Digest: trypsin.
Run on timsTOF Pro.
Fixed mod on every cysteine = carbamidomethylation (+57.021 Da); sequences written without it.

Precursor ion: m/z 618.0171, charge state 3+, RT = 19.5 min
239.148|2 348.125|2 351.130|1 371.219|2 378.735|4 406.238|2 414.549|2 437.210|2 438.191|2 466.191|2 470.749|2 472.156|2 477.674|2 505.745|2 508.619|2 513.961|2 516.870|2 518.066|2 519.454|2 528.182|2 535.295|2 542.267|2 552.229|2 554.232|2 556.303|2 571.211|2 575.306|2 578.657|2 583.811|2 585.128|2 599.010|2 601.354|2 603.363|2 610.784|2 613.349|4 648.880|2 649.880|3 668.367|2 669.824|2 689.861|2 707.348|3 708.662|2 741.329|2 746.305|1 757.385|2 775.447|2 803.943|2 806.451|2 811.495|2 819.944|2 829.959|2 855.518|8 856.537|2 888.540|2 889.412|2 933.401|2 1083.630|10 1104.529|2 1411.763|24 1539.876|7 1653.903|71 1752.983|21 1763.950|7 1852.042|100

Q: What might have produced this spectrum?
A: VVNKDNVVEVRPVTGAR, almost certain, 99%

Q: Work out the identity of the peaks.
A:
- y7^2+, 378.735
- y14^3+, 513.961
- b5, 556.303
- y12^2+, 648.880
- b14^2+, 775.447
- b15^2+, 803.943
- y8, 855.518
- y10, 1083.630
- y13, 1411.763
- y14, 1539.876
- y15, 1653.903
- y16, 1752.983
- precursor, 1852.042